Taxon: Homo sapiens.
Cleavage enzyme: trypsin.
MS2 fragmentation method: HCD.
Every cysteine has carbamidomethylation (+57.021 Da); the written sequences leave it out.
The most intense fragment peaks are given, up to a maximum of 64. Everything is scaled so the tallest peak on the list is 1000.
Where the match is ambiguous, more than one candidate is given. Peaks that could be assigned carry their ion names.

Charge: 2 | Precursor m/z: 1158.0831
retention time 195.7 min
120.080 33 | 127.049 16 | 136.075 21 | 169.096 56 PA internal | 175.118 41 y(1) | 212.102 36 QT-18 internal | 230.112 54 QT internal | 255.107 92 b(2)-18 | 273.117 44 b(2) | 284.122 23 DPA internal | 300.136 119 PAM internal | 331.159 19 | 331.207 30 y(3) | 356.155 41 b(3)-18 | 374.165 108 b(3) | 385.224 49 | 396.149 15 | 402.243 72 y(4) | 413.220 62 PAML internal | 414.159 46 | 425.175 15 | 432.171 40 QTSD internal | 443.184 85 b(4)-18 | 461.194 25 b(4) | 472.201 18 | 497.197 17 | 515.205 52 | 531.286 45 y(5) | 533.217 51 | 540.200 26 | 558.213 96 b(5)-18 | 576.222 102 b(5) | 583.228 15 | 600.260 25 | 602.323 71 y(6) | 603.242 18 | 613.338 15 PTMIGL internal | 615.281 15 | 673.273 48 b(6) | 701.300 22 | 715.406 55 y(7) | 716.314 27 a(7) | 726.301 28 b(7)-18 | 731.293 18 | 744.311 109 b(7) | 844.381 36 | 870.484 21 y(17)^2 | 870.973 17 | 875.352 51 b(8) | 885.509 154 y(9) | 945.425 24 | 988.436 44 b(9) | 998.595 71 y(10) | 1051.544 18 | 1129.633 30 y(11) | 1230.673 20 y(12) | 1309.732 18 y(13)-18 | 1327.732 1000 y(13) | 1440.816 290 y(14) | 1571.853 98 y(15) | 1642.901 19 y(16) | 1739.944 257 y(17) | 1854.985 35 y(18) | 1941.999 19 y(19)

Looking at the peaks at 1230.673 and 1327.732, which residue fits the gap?
The two peaks differ by 97.059; this matches proline (P), residue mass 97.053.

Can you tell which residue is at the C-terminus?
Arginine (R).

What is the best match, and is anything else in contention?
(carb)-TQTSDPAMLPTMIGLLAEAGVR
Confidence: 0.99